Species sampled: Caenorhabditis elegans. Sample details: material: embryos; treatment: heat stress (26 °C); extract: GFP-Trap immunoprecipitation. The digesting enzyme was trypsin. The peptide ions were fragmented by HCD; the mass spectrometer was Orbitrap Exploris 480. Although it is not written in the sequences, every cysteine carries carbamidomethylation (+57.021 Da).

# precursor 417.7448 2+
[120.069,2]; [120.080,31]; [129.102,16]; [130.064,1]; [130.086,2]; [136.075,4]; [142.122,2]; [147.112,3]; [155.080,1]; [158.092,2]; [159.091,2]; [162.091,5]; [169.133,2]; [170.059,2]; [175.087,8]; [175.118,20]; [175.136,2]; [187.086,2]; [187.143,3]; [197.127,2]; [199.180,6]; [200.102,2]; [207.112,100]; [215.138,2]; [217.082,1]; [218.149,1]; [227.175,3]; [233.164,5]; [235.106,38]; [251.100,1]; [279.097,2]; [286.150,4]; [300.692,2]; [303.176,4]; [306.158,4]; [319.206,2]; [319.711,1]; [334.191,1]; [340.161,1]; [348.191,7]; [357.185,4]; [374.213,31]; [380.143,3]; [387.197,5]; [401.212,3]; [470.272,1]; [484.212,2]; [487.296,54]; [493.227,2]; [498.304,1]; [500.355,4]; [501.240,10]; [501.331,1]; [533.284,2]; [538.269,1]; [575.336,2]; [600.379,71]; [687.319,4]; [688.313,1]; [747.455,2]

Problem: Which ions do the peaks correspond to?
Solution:
a2 207.112
y5 600.379
y4 487.296
b2 235.106
y3 374.213
imm F 120.080
y1 175.118
b3 348.191
int. LL-CO 199.180
y2 303.176
y3-NH3 357.185
y2-NH3 286.150
int. LL 227.175
int. AQ 200.102
y5++ 300.692
y1-NH3 158.092
y4-NH3 470.272

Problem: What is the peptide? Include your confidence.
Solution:
1) SFLLAQR | secure, 99%